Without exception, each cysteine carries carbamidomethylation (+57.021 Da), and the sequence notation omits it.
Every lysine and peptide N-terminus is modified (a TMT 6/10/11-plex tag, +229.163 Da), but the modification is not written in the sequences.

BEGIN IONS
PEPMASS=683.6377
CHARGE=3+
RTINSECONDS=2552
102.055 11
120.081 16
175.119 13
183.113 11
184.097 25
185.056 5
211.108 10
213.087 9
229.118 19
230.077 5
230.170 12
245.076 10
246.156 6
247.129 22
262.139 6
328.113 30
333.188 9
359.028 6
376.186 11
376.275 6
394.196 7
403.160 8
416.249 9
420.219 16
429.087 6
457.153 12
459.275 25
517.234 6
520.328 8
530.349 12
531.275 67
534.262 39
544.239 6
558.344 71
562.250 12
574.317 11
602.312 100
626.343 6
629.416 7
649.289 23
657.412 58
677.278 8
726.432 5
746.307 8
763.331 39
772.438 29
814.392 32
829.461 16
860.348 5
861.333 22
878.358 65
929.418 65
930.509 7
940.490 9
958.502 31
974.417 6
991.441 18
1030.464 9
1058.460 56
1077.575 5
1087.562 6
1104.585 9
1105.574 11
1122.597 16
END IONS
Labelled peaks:
  102.055 imm E
  175.119 y1
  213.087 internal PD
  229.118 internal LD
  230.077 internal DN
  230.170 tag ion
  245.076 internal DE
  246.156 y2
  328.113 internal PDD
  333.188 y3
  416.249 b1
  420.219 y4
  457.153 internal PDDE
  517.234 y5-NH3
  531.275 b2
  534.262 y5
  574.317 a3
  602.312 b3
  649.289 y6
  746.307 y7-NH3
  763.331 y7
  814.392 b5
  860.348 y8-H2O
  861.333 y8-NH3
  878.358 y8
  929.418 b6
  974.417 y9-NH3
  991.441 y9
  1030.464 a7
  1058.460 b7
Peptide: WDAPDDELDNDNSSAR (0.99)
Modifications: only the fixed ones | Formula: C81[13C]4H126N23[15N]O35 | Calculated mass: 2047.8922 Da | Intensity explained: 60% | Source protein: Spectrin beta chain, erythrocytic (SPTB, P11277) | Residues: 23-38 | Taxon: Homo sapiens | Measured neutral mass: 2047.891 Da | Stretches of unproven order: P4-D5

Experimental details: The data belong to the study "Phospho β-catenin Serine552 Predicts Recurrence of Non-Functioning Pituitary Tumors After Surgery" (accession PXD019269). Taxonomy: Homo sapiens. Sample details: material: pituitary tumour tissue; clinical group: non-functioning pituitary tumour; extract: TiO2 phosphopeptide enrichment; tmt channels: non-invasive/non-recurrent (126), invasive (127, 129), recurrent (130); fraction: bRPLC fraction 7. The digestion used trypsin. Data were collected with HCD fragmentation on LTQ Orbitrap.